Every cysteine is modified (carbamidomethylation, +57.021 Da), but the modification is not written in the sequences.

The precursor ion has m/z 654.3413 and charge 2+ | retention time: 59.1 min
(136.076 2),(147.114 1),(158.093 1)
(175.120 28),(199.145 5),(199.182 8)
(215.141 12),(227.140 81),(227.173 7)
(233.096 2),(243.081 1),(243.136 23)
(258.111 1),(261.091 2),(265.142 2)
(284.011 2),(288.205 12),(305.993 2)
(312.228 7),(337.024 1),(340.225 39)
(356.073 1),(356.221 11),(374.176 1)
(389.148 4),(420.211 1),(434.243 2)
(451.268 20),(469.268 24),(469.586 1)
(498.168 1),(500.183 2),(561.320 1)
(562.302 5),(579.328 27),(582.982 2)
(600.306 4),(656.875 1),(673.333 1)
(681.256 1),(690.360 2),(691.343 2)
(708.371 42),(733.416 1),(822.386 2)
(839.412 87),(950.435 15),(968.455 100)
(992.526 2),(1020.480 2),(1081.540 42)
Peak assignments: 175.120 (y1 +R), 288.205 (y2 +I), 451.268 (y3 +Y), 579.328 (y4 +Q), 708.371 (y5 +E), 839.412 (y6 +M), 420.211 (y6++), 968.455 (y7 +E), 1081.540 (y8 +L), 227.140 (b2 +(ac)-AI), 340.225 (b3 +L), 469.268 (b4 +E), 600.306 (b5 +M), 1020.480 (b8 +EQY), 158.093 (y1-NH3), 434.243 (y3-NH3), 561.320 (y4-H2O), 562.302 (y4-NH3), 690.360 (y5-H2O), 691.343 (y5-NH3), 822.386 (y6-NH3), 199.145 (a2), 312.228 (a3), 215.141 (internal LE-CO), 233.096 (internal EM-CO), 243.081 (internal EM-H2O), 243.136 (internal LE), 258.111 (internal EQ), 261.091 (internal EM), 356.221 (internal ILE), 374.176 (internal LEM), 389.148 (internal MEQ), 136.076 (imm Y)
Peptide: (ac)-AILEMEQYIR
Match confidence: firm
Modifications: acetylation on the N-terminus; Monoisotopic mass: 1306.6591 Da; Matched intensity: 92%; Protein: Non-structural maintenance of chromosomes element 1 homolog (NSMCE1, Q8WV22); Taxon: Homo sapiens; Observed mass: 1306.668 Da

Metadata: Sample origin: Homo sapiens. The digesting enzyme was trypsin. Tandem mass spectra were obtained by HCD.